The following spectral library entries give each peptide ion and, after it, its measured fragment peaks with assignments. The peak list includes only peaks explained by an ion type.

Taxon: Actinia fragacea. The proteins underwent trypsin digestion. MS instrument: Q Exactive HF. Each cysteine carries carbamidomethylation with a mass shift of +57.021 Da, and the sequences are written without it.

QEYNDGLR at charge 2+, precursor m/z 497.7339
101.071 : 86 = a1 | 102.055 : 29 = immonium E | 112.087 : 22 = immonium R-NH3 | 136.075 : 999 = immonium Y | 158.092 : 51 = y1-NH3 | 175.119 : 294 = y1 | 230.077 : 12 = internal-ND | 230.113 : 115 = a2
240.097 : 190 = b2-H2O | 241.081 : 120 = b2-NH3 | 250.119 : 12 = internal-YN-CO | 258.108 : 69 = b2 | 271.176 : 20 = y2-NH3 | 278.113 : 64 = internal-YN | 287.098 : 16 = internal-NDG | 288.202 : 41 = y2
328.198 : 16 = y3-NH3 | 345.223 : 593 = y3 | 360.668 : 33 = y6-NH3++ | 369.182 : 18 = y6++ | 393.140 : 18 = internal-YND | 400.182 : 10 = internal-NDGL | 403.159 : 32 = b3-H2O | 404.144 : 19 = b3-NH3
421.172 : 11 = b3 | 442.240 : 15 = y4-H2O | 443.223 : 17 = y4-NH3 | 460.250 : 226 = y4 | 488.726 : 569 = p-H2O++ | 517.202 : 31 = b4-H2O | 556.279 : 13 = y5-H2O | 557.266 : 172 = y5-NH3
574.292 : 422 = y5 | 632.229 : 107 = b5-H2O | 689.248 : 42 = b6-H2O | 720.328 : 97 = y6-NH3 | 737.355 : 585 = y6 | 802.335 : 24 = b7-H2O | 848.386 : 29 = y7-H2O | 866.391 : 97 = y7
Certainty: high, 99%

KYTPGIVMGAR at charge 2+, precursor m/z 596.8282
101.108 : 58 = a1 | 104.053 : 20 = immonium M | 127.087 : 45 = internal-PG-CO | 136.075 : 126 = immonium Y | 155.081 : 82 = internal-PG | 158.092 : 16 = y1-NH3 | 171.113 : 18 = internal-GI | 175.118 : 111 = y1
199.108 : 19 = internal-TP | 237.123 : 15 = internal-YT-CO | 238.117 : 11 = internal-TPG-H2O | 256.128 : 13 = internal-TPG | 264.170 : 20 = a2 | 265.118 : 26 = internal-YT | 268.165 : 45 = internal-PGI | 274.154 : 68 = b2-H2O
275.138 : 80 = b2-NH3 | 286.150 : 14 = y3-NH3 | 292.165 : 124 = b2 | 303.177 : 30 = y3 | 352.197 : 16 = y7++ | 365.217 : 44 = a3 | 367.233 : 25 = internal-PGIV | 369.215 : 14 = internal-TPGI
375.201 : 22 = b3-H2O | 376.185 : 26 = b3-NH3 | 393.212 : 94 = b3 | 400.725 : 77 = y8++ | 417.190 : 26 = y4-NH3 | 434.216 : 55 = y4 | 442.244 : 22 = y9-H2O++ | 451.247 : 38 = y9++
498.272 : 12 = internal-PGIVM | 516.259 : 12 = y5-NH3 | 533.285 : 109 = y5 | 547.285 : 22 = b5 | 587.819 : 29 = p-H2O++ | 588.319 : 33 = p-NH3++ | 646.367 : 32 = y6 | 703.390 : 135 = y7
783.412 : 34 = y8-NH3 | 800.442 : 999 = y8 | 883.476 : 51 = y9-H2O | 884.468 : 32 = y9-NH3 | 901.490 : 417 = y9 | 1046.543 : 24 = y10-H2O | 1064.553 : 276 = y10
Certainty: high, 99%

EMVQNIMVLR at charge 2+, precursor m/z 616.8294
101.071 : 172 = immonium Q | 102.055 : 75 = a1 | 104.053 : 79 = immonium M | 158.092 : 53 = y1-NH3 | 175.119 : 454 = y1 | 200.139 : 88 = internal-VQ-CO | 203.121 : 101 = internal-MV-CO | 228.134 : 399 = internal-VQ
231.116 : 64 = internal-MV | 233.095 : 630 = a2 | 243.080 : 146 = b2-H2O | 243.108 : 110 = internal-QN | 245.131 : 44 = internal-IM | 261.090 : 539 = b2 | 271.176 : 65 = y2-NH3 | 288.202 : 278 = y2
342.147 : 137 = b3-H2O | 342.174 : 84 = internal-VQN | 356.191 : 50 = internal-QNI | 359.174 : 96 = internal-MVQ | 360.158 : 62 = b3 | 387.270 : 236 = y3 | 470.205 : 66 = b4-H2O | 518.310 : 672 = y4
631.393 : 322 = y5 | 697.332 : 74 = b6-H2O | 728.407 : 60 = y6-NH3 | 745.436 : 969 = y6 | 856.469 : 331 = y7-NH3 | 873.495 : 999 = y7 | 972.563 : 515 = y8
Certainty: high, 99%

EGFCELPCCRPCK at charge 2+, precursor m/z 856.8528
120.081 : 115 = immonium F | 129.102 : 80 = y1-H2O | 130.086 : 51 = y1-NH3 | 133.043 : 70 = immonium C(cam) | 147.113 : 71 = y1 | 187.071 : 64 = b2 | 334.139 : 32 = b3 | 385.151 : 56 = internal-CEL-H2O
403.163 : 109 = internal-CEL | 437.148 : 30 = internal-FCE | 466.175 : 32 = a4 | 476.160 : 31 = b4-H2O | 494.168 : 47 = b4 | 605.198 : 58 = b5-H2O | 690.287 : 54 = y10++ | 708.297 : 30 = a6
720.325 : 46 = y5 | 736.295 : 29 = b6 | 763.822 : 45 = y11++ | 847.847 : 97 = p-H2O++ | 960.389 : 37 = y7-NH3 | 977.408 : 999 = y7 | 1090.490 : 174 = y8 | 1219.537 : 121 = y9
1379.575 : 56 = y10
Certainty: high, 99%